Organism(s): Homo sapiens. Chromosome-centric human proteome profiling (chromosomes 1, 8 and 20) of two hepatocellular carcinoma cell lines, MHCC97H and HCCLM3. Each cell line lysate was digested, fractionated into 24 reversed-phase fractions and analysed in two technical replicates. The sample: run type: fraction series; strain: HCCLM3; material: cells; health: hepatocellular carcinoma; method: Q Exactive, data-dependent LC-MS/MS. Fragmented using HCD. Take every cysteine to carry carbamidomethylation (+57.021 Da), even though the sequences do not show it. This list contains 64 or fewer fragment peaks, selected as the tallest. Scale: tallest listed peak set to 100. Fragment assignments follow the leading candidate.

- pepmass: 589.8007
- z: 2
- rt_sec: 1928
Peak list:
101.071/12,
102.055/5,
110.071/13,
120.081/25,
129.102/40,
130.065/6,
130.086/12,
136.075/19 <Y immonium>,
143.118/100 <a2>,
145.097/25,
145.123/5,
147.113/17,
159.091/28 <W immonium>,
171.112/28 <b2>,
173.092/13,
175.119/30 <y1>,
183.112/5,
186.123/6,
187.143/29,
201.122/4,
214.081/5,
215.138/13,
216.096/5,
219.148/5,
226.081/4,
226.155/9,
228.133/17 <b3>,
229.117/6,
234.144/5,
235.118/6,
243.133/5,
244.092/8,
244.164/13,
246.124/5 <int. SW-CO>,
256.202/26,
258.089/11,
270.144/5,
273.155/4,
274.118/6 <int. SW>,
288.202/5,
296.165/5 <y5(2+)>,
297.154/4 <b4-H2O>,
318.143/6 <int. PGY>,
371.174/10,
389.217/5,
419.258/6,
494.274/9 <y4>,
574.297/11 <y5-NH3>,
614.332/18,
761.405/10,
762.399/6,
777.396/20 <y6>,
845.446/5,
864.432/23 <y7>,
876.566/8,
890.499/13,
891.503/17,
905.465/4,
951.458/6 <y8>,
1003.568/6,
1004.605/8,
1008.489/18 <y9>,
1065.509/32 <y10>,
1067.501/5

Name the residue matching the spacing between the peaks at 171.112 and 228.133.
Here the gap is 57.021, a match for glycine (G) with its residue mass of 57.021.

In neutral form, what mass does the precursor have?
With 1.00728 as the proton mass, (m/z − 1.00728) × 2 = 1177.587 Da.

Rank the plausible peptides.
#1 LGGSSWPGYVR	secure

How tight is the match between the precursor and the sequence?
Since the calculated m/z is 589.8013, the error works out to -1.0 ppm.

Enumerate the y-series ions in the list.
y1, y4, y5, y6, y7, y8, y9 and y10.

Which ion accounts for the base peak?
The peak at m/z 143.118 is the ion a2, which here means the first 2 residues (LG), charge 1+, minus CO.